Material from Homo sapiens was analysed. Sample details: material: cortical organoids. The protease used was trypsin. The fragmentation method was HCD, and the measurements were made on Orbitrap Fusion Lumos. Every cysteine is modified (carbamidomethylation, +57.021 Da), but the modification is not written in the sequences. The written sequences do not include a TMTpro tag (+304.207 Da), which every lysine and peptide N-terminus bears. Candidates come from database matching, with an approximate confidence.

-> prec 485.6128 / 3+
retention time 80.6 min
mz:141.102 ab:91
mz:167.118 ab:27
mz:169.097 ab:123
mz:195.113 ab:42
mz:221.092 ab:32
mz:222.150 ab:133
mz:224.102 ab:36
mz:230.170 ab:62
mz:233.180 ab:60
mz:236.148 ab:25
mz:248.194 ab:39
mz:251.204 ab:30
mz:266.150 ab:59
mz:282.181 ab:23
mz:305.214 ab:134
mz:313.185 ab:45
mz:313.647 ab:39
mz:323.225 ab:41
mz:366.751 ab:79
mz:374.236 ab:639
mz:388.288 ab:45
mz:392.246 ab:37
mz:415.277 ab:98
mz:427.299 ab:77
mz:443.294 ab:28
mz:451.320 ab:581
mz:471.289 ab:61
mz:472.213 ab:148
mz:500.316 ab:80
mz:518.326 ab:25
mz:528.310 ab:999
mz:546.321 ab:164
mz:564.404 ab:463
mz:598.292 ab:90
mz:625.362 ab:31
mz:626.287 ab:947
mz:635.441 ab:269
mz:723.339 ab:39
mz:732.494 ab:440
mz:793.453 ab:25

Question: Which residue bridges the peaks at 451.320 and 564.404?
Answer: Taking the difference yields 113.084, in agreement with leucine or isoleucine (L/I), residue mass 113.084.

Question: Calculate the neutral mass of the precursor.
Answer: Mass (neutral) 1453.817 Da, computed as (m/z − 1.00728) × 3.

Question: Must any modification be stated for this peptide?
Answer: Yes; phosphorylation on S1.

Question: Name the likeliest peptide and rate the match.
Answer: S[Phospho]PGPPALK
Estimated probability: 0.99
Other contenders: none close

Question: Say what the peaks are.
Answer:
| m/z | ion |
|---|---|
| 141.10 | int. PA-CO |
| 167.12 | int. PP-CO |
| 169.10 | int. PA |
| 195.11 | int. PP |
| 266.15 | int. PPA |
| 282.18 | int. PAL |
| 305.21 | tag ion |
| 366.75 | y(4)^2+ |
| 415.28 | y(5)^2+ |
| 451.32 | y(1) |
| 471.29 | b(2)-H3PO4 |
| 472.21 | b(1) |
| 528.31 | b(3)-H3PO4 |
| 564.40 | y(2) |
| 598.29 | a(3) |
| 625.36 | b(4)-H3PO4 |
| 626.29 | b(3) |
| 635.44 | y(3) |
| 723.34 | b(4) |
| 732.49 | y(4) |
| 793.45 | b(6)-H3PO4 |

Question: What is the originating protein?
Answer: Interferon regulatory factor 2-binding protein 1 (IRF2BP1, Q8IU81), residues 66 to 73.

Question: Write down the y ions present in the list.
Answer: y1, y2, y3, y4 and y5.

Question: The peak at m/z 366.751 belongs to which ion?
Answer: Ion y(4)^2+ is the peak at m/z 366.751: the last 4 residues (PALK), charge 2+.

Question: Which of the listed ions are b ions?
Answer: b1, b3 and b4.